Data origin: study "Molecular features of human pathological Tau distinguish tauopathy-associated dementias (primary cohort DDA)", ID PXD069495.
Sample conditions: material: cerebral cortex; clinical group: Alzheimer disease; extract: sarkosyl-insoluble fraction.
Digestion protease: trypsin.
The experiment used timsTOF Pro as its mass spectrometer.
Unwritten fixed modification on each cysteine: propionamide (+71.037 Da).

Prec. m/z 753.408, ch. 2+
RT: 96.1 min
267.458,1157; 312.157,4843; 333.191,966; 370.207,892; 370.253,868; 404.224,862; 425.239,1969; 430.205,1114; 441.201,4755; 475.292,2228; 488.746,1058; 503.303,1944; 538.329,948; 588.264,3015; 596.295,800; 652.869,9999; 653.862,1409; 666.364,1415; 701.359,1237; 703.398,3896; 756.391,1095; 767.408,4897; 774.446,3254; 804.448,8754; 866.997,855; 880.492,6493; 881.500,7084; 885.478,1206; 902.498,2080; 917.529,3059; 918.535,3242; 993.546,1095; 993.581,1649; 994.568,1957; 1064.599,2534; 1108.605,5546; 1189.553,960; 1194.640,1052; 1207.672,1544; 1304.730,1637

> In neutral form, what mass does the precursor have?
That works out to 1504.801 Da: (m/z − 1.00728) × 2.

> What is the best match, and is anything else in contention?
{"SNPVDILTYVAWK": "99%"}

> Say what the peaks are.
{"PVD internal": 312.157, "y2": 333.191, "y3": 404.224, "PVDI internal": 425.239, "y4": 503.303, "y11(2+)": 652.869, "y5": 666.364, "y6": 767.408, "y7": 880.492, "y7 isotope": 881.500, "y8": 993.581, "y9": 1108.605, "y10": 1207.672, "y11": 1304.730}

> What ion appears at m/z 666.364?
You are looking at y5 at m/z 666.364, which corresponds to the last 5 residues (YVAWK), charge 1+.

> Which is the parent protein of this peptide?
L-lactate dehydrogenase A-like 6B (LDHAL6B, Q9BYZ2), residues 186 to 198; the same sequence is also encoded elsewhere (other genes: 1).